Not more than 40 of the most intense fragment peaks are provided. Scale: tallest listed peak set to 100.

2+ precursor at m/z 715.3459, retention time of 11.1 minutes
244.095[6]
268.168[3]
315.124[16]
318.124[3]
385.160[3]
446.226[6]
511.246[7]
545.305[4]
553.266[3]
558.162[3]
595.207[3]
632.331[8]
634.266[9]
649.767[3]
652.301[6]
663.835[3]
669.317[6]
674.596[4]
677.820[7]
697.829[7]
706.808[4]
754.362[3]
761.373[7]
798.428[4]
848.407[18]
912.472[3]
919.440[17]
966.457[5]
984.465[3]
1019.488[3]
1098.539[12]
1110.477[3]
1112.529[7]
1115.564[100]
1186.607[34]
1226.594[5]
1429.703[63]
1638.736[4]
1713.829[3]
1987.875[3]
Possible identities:
1. NEAPVASESVKNQG, confident, 99%
Elemental formula: C58H96N18O24
Monoisotopic mass: 1428.6845 Da
Precursor mass error: -5.1 ppm
Matched intensity: 68%
Protein: Microtubule-associated protein 6 (Map6, Q63560)
Position in protein: 802-815
Organism: Rattus norvegicus
Measured neutral mass: 1428.677 Da
Order not fixed by the main ion series: N1-E2, P4-V5
Interpreted peaks:
446.226 y4
545.305 y5
632.331 y6
761.373 y7
848.407 y8
919.440 y9
1115.564 y11
1186.607 y12
244.095 b2
315.124 b3
511.246 b5
669.317 b7
984.465 b10
1112.529 b11
1226.594 b12
677.820 b13^2
1098.539 y11-NH3
652.301 b7-NH3
966.457 b10-H2O
706.808 prec-NH3^2
268.168 int APV

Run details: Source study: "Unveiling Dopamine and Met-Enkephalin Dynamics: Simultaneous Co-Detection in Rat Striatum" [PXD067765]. Origin (species): Rattus norvegicus. Experimental condition: material: striatal slice releasate; extract: C18 microbead capture. There was no protease digestion in this experiment. Mass spectrometer: timsTOF Pro 2.